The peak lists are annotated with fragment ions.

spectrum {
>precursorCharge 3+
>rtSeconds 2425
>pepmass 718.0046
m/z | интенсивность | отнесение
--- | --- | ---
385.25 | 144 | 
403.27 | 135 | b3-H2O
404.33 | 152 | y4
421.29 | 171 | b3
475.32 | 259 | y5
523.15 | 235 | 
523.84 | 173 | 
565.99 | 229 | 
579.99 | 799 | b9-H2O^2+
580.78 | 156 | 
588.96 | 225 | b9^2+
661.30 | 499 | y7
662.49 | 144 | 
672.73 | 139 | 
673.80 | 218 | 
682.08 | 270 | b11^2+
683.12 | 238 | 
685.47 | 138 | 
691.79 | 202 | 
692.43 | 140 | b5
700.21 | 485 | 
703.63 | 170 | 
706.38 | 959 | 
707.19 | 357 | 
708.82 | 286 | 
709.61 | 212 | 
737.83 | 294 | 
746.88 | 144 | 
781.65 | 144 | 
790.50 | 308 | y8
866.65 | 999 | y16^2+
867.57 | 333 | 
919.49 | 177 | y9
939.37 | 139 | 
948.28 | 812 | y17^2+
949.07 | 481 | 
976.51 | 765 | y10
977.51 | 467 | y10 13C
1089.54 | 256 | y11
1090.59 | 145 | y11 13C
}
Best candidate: EKYPC[+71.0371]HSFIGEESVAAGEK
Reliability: leaning, 70%
Neutral mass: 2150.992 Da

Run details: Biological source: Mus musculus. The sample: run type: fraction series; material: brain; extract: whole proteome, in-gel tryptic digest; fraction: 10. Digestion: trypsin. Spectra were acquired by CID fragmentation; the instrument was LTQ Orbitrap. Fragment masses are of low resolution, good to about 0.5 m/z.